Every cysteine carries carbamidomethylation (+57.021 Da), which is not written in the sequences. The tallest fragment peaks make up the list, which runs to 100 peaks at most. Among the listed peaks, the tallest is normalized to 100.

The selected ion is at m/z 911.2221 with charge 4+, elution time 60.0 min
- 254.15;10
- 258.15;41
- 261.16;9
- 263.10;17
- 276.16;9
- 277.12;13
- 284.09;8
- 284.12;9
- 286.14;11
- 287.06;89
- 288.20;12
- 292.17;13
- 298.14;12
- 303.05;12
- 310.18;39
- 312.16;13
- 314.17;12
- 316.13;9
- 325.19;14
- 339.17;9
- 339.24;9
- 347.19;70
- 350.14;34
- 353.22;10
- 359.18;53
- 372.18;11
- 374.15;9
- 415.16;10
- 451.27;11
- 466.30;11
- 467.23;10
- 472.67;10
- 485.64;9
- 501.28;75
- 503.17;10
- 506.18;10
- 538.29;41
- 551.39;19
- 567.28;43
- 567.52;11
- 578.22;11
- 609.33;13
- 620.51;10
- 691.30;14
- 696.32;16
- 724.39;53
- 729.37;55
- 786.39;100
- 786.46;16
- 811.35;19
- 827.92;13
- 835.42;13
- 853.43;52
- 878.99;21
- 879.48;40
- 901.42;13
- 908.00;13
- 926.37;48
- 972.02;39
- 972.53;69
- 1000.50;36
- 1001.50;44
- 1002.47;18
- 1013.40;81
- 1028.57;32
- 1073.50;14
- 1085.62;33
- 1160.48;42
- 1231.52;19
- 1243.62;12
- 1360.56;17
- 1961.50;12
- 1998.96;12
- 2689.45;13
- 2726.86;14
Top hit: LVKPLPADKFNTVFGEWILIEAFSDDEGYAEK
Confidence in the match: probable
PTMs: none | Theoretical neutral mass: 3640.8341 Da | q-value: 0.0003 | Neutral mass: 3640.859 Da
Peak annotations: y9 1013.40 | y3 347.19 | b17^2+ isotope 972.53 | y8 926.37 | y5 567.28 | y10 1160.48 | y2-H2O 258.15 | b16^2+ isotope 879.48 | b17^2+ 972.02 | int FSD 350.14 | b18^2+ 1028.57 | b16^2+ 878.99 | y7 811.35 | y11 1231.52 | b5 551.39 | y12 1360.56 | y6 696.32 | int IEA 314.17 | y2 276.16 | int PAD 284.12 | int KPL 339.24

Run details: The peptides come from proteins digested with trypsin. Fragmentation was carried out by HCD, with Q Exactive as the instrument.